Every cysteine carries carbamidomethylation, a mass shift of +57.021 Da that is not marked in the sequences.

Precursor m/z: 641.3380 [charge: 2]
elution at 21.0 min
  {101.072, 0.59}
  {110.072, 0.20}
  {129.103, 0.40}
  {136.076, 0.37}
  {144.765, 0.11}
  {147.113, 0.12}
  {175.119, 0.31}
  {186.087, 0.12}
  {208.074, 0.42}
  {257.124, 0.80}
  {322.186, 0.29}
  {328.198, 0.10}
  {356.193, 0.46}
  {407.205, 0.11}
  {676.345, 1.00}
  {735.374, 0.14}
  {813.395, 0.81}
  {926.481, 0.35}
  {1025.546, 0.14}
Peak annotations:
y(1) +R: 175.119
y(2) +F: 322.186
y(5) +PQE: 676.345
y(6) +H: 813.395
y(6)++: 407.205
y(7) +I: 926.481
y(8) +V: 1025.546
b(3) +GAQ: 257.124
b(4) +V: 356.193
a(2): 101.072
a(4): 328.198
imm(H): 110.072
Sequence: GAQVIHPQEFR
Estimated confidence: secure
Next best: none found
Modified residues: none
Precursor error: -0.9 ppm
Explained intensity: 75%
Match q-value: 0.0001
Source protein: Dynein axonemal assembly factor 3 (DNAAF3, Q8N9W5)
Location: 221-231
Order not fixed by the main ion series: G1-Q3, P7-E9

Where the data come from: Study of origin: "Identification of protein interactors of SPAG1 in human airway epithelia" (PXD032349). The origin of the sample is Homo sapiens. Protease: trypsin. Fragmentation by HCD; spectra measured on Q Exactive HF.